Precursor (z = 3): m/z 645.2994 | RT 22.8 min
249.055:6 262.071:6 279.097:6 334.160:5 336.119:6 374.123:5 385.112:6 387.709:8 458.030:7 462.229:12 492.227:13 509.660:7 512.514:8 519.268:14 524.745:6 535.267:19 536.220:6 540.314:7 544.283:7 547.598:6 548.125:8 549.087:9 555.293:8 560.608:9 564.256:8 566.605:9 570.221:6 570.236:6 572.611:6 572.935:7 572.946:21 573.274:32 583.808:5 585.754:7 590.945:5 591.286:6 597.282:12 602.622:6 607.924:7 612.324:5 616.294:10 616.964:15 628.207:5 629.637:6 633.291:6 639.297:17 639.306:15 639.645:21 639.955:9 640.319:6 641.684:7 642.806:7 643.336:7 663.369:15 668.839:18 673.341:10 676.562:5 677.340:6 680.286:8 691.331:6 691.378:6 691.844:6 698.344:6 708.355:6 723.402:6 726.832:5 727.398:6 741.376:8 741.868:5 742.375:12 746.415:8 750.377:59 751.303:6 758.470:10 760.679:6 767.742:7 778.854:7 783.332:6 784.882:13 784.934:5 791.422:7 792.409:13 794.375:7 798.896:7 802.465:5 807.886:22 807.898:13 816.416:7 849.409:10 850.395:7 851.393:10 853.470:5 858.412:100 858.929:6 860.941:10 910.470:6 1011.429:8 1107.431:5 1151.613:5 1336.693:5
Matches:
1. SMTDYGKDLMEKAKTSE [0.99]
Modifications: none
Calculated monoisotopic mass: 1932.8809 Da
Precursor mass error: -2.3 ppm
Matched intensity: 36%
Bonds covered: 11 of 16
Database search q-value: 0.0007
From protein: Apolipoprotein A-II (Apoa2, P09813)
Protein positions: 40-56
Taxon: Mus musculus
Stretches of unproven order: S1-M2, D8-L9, A13-T15, S16-E17
Fragment matches: 858.412 is y15(2+), 750.377 is y13(2+), 807.886 is y14(2+), 535.267 is y5, 668.839 is y12(2+), 639.297 is precursor-18(3+), 663.369 is y6, 792.409 is y7, 462.229 is y8(2+), 849.409 is y15-18(2+), 741.376 is y13-18(2+), 1011.429 is b9, 387.709 is y7-18(2+), 798.896 is y14-18(2+), 850.395 is b15(2+), 336.119 is internal DYG, 640.319 is y11(2+), 572.611 is y15(3+), 783.332 is b7, 1336.693 is y12, 726.832 is b13-18(2+), 741.868 is y13-17(2+)

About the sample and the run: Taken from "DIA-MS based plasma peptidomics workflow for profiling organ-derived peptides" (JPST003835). The sample originates from Mus musculus. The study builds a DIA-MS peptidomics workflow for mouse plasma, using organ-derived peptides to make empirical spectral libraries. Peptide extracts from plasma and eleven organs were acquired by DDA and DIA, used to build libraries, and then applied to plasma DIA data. Conditions of this sample: material: plasma; extract: endogenous peptide extract. No protease step here; the peptides were measured undigested. Tandem mass spectra were obtained on timsTOF HT.